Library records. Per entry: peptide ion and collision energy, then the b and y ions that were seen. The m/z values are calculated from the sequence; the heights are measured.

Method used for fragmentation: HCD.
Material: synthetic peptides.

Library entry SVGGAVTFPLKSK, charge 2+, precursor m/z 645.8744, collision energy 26
552.824 999 <y11++>
1104.641 480 <y11>
820.493 460 <y7>
187.108 360 <b2>
572.377 330 <y5>
919.561 250 <y8>
372.188 180 <b5>
719.445 180 <y6>
234.145 130 <y2>
524.313 100 <y10++>
471.256 80 <b6>
602.358 80 <y12++>
990.598 70 <y9>
244.129 60 <b3>
301.151 60 <b4>
362.240 60 <y3>
1047.620 60 <y10>
147.113 40 <y1>
460.284 30 <y8++>
495.803 30 <y9++>
410.750 10 <y7++>
475.324 10 <y4>
1057.604 10 <b11>
1144.636 10 <b12>

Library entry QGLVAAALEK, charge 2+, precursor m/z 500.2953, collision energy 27
602.351 999 <y6>
701.419 380 <y7>
531.314 360 <y5>
299.171 190 <b3>
460.277 130 <y4>
814.503 130 <y8>
871.525 100 <y9>
186.087 90 <b2>
276.155 90 <y2>
147.113 70 <y1>
351.213 70 <y7++>
389.239 60 <y3>
398.240 20 <b4>
407.755 20 <y8++>
853.478 10 <b9>

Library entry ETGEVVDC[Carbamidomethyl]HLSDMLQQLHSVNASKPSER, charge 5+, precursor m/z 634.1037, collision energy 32
488.246 999 <y4>
606.310 440 <y11++>
662.852 180 <y12++>
244.627 170 <y4++>
175.119 150 <y1>
790.911 140 <y14++>
888.453 130 <y8>
537.781 120 <y10++>
616.341 120 <y5>
1014.002 120 <y18++>
676.337 110 <y18+++>
703.373 110 <y6>
726.881 110 <y13++>
917.450 110 <y24+++>
1074.554 110 <y10>
851.404 100 <y22+++>
759.718 90 <y20+++>
774.410 90 <y7>
847.453 90 <y15++>
884.427 80 <y23+++>
987.522 80 <y9>
231.098 70 <b2>
1070.544 70 <y19++>
288.119 60 <b3>
714.032 60 <y19+++>
1211.613 60 <y11>
391.194 50 <y3>
565.304 50 <y15+++>
608.984 50 <y16+++>
813.062 50 <y21+++>
970.486 50 <y17++>
404.542 40 <y11+++>
308.674 30 <y5++>
387.709 30 <y7++>
444.730 30 <y8++>
494.265 30 <y9++>
912.973 30 <y16++>
352.190 20 <y6++>
442.237 20 <y12+++>
647.327 20 <y17+++>
1324.697 20 <y12>

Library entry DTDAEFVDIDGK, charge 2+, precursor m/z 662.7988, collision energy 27
793.409 999 <y7>
922.452 649 <y8>
332.109 539 <b3>
646.341 509 <y6>
1108.516 509 <y10>
547.272 400 <y5>
217.082 360 <b2>
993.489 350 <y9>
403.146 300 <b4>
319.161 290 <y3>
532.189 190 <b5>
204.134 170 <y2>
432.245 150 <y4>
679.257 110 <b6>
778.325 50 <b7>
147.113 40 <y1>

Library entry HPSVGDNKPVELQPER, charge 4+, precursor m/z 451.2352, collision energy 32
401.214 999 <y3>
235.119 280 <b2>
175.119 260 <y1>
580.788 110 <b11++>
201.111 100 <y3++>
516.267 80 <b10++>
529.273 80 <y4>
707.311 70 <b7>
304.162 60 <y2>
637.330 60 <b12++>
835.406 50 <b8>
421.219 30 <b4>
466.733 30 <b9++>
593.268 30 <b6>
642.357 30 <y5>
322.151 20 <b3>
418.206 20 <b8++>
478.241 20 <b5>
691.357 20 <y12++>
771.400 10 <y6>

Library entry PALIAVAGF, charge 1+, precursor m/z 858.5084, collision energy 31
466.302 999 <b5>
282.181 879 <b3>
395.265 430 <b4>
565.371 390 <b6>
169.097 290 <b2>
636.408 120 <b7>
294.145 60 <y3>
693.429 50 <b8>
166.086 20 <y1>
393.213 20 <y4>
464.250 20 <y5>
577.334 20 <y6>

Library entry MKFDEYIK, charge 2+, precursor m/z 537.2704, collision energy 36
814.398 999 <y6>
147.113 589 <y1>
260.197 330 <y2>
552.303 280 <y4>
667.330 270 <y5>
423.260 250 <y3>
942.493 240 <y7>
260.143 160 <b2>
471.750 130 <y7++>
334.169 100 <y5++>
407.211 100 <b3>
522.238 30 <b4>
651.281 30 <b5>
927.428 20 <b7>

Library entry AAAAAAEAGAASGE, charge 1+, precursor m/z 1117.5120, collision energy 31
684.331 999 <b9>
556.273 989 <b7>
356.193 859 <b5>
755.368 569 <b10>
427.230 549 <b6>
285.156 500 <b4>
627.310 420 <b8>
214.119 330 <b3>
562.247 220 <y7>
826.405 160 <b11>
292.114 110 <y3>
363.151 80 <y4>
491.210 80 <y6>
691.289 70 <y8>

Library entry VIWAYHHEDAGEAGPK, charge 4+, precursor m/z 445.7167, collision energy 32
372.224 999 <y4>
691.310 819 <y13++>
301.187 769 <y3>
244.166 649 <y2>
574.260 559 <y11++>
1010.454 470 <y10>
558.288 450 <y6>
505.731 380 <y10++>
784.350 370 <y14++>
655.792 320 <y12++>
629.325 310 <y7>
213.160 300 <b2>
873.395 270 <y9>
744.352 260 <y8>
147.113 190 <y1>
501.267 170 <y5>
576.267 140 <b9++>
640.296 110 <b11++>
523.236 80 <y14+++>
186.616 40 <y4++>
399.239 40 <b3>
611.786 40 <b10++>
470.276 30 <b4>
704.818 30 <b12++>
1147.513 30 <y11>
151.097 20 <y3++>
315.166 20 <y7++>
384.514 20 <b9+++>
122.586 10 <y2++>
437.530 10 <y12+++>
1310.576 10 <y12>

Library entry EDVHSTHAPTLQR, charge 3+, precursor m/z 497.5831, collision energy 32
614.362 999 <y5>
307.685 470 <y5++>
403.675 240 <b7++>
517.309 230 <y4>
685.399 150 <y6>
574.302 110 <y10++>
416.262 100 <y3>
245.077 80 <b2>
175.119 70 <y1>
505.773 70 <y9++>
411.733 50 <y7++>
439.194 50 <b8++>
343.203 40 <y6++>
806.343 40 <b7>
303.178 30 <y2>
481.204 30 <b4>
623.836 30 <y11++>
669.284 30 <b6>
877.380 30 <b8>
568.236 20 <b5>
681.350 20 <y12++>
822.458 20 <y7>
923.506 20 <y8>
1010.538 20 <y9>
462.257 10 <y8++>

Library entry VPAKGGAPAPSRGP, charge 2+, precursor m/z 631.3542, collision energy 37
866.448 999 <y10>
681.368 849 <y7>
581.820 390 <y13++>
497.775 360 <y11++>
1065.580 300 <y12>
197.128 220 <b2>
809.426 210 <y9>
994.543 160 <y11>
513.278 130 <y5>
752.405 100 <y8>
581.341 90 <b7>
268.166 80 <b3>
533.294 80 <y12++>
396.261 60 <b4>
584.315 60 <y6>
1162.633 50 <y13>
453.282 40 <b5>
173.092 30 <y2>
341.188 30 <y7++>
510.303 30 <b6>
116.071 20 <y1>
749.430 20 <b9>
416.225 10 <y4>

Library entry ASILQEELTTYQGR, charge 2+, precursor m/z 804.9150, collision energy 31
1096.527 999 <y9>
725.358 723 <y6>
1224.585 701 <y10>
967.484 638 <y8>
838.442 489 <y7>
624.310 404 <y5>
272.160 372 <b3>
1337.670 287 <y11>
523.262 276 <y4>
232.140 202 <y2>
360.199 181 <y3>
385.245 170 <b4>
175.119 159 <y1>
159.076 64 <b2>
771.388 53 <b7>
513.303 42 <b5>
642.346 42 <b6>
612.796 21 <y10++>
1450.754 21 <y12>

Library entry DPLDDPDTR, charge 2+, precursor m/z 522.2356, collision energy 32
488.246 999 <y4>
276.167 799 <y2>
718.300 639 <y6>
831.384 380 <y7>
213.087 350 <b2>
603.273 300 <y5>
326.171 200 <b3>
464.722 190 <y8++>
441.198 160 <b4>
175.119 90 <y1>
556.225 90 <b5>
391.194 50 <y3>
653.278 40 <b6>
244.627 20 <y4++>
928.437 10 <y8>